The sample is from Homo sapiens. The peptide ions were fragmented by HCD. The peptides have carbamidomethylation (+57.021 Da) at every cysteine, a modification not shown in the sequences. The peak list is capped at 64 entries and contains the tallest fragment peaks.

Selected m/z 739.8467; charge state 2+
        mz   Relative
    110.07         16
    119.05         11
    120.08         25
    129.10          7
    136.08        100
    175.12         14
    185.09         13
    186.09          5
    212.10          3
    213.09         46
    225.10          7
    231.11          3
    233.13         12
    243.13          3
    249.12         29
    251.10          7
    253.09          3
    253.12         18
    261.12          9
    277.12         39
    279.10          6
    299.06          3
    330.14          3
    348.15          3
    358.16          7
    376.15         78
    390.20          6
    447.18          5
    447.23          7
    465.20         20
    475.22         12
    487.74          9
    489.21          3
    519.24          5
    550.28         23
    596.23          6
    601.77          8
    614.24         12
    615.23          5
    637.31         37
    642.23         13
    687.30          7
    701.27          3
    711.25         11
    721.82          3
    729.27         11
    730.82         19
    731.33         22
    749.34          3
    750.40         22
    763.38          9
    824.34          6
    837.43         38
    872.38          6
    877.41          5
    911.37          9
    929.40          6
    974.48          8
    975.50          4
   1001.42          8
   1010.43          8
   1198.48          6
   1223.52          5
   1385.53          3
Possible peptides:
1) ELM[Oxidation]DHSISPFMR, probability 0.65
2) EIM[Oxidation]DHSISPFMR, probability 0.25
The sequence fits with Ile and with Leu.
Identified fragments, assuming the first:
175.12,y1
550.28,y4
637.31,y5
750.40,y6
837.43,y7
974.48,y8
487.74,y8^2+
243.13,b2
929.40,b8
731.33,parent-NH3^2+
376.15,internal LM[Oxidation]D
110.07,H immonium
120.08,F immonium